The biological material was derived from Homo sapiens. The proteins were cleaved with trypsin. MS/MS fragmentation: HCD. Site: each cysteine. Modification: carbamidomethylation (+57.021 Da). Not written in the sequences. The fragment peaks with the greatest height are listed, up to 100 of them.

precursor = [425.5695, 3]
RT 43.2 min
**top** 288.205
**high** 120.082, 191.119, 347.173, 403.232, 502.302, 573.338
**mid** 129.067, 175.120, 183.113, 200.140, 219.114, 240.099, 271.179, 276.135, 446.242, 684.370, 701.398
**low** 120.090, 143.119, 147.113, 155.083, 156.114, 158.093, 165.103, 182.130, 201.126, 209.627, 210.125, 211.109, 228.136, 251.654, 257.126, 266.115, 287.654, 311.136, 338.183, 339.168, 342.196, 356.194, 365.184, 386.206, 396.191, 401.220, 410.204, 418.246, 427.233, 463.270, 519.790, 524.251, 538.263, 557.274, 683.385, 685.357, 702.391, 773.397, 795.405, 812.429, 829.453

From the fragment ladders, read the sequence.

Taking the precursor at m/z 425.5695 with its charge of 3+, we get a neutral mass of 1273.687 Da.

The y series goes from the C-terminus, and its starting value is water plus a proton (19.018):
y1 175.120: +156.102 = R
y2 288.205: +113.085 = L/I
y3 403.232: +115.027 = D
y4 502.302: +99.070 = V
y5 573.338: +71.036 = A
y6 701.398: +128.060 = Q
y7 829.453: +128.055 = Q
The last y ion falls 445.24 short of MH+, which corresponds to an unassigned stretch

b series, read from the N-terminus, beginning at a proton (1.007):
b2 219.114: +218.107 = possibly A + F (order not shown)
b3 347.173: +128.059 = Q
b4 446.242: +99.069 = V
b? 773.397: +327.155 = an unassigned stretch

Partial sequence: (218.107 Da)QVQQAVDLR. L is written for L/I.

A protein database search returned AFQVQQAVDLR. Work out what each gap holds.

- AF: calculated 218.106, observed 218.107
The whole peptide comes to 1273.678 Da, against 1273.687 measured.

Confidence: high
Assigned peaks: 120.082 (immonium F); 158.093 (y1-NH3); 175.120 (y1); 191.119 (a2); 200.140 (internal QV-CO); 219.114 (b2); 228.136 (internal QV); 251.654 (y4++); 257.126 (internal QQ); 271.179 (y2-NH3); 276.135 (internal FQ); 288.205 (y2); 342.196 (y6-H2O++); 347.173 (b3); 356.194 (internal QVQ); 386.206 (y3-NH3); 403.232 (y3); 418.246 (a4); 427.233 (internal VQQA); 446.242 (b4); 502.302 (y4); 519.790 (y9-H2O++); 557.274 (b5-NH3); 573.338 (y5); 683.385 (y6-H2O); 684.370 (y6-NH3); 701.398 (y6); 773.397 (b7); 812.429 (y7-NH3); 829.453 (y7)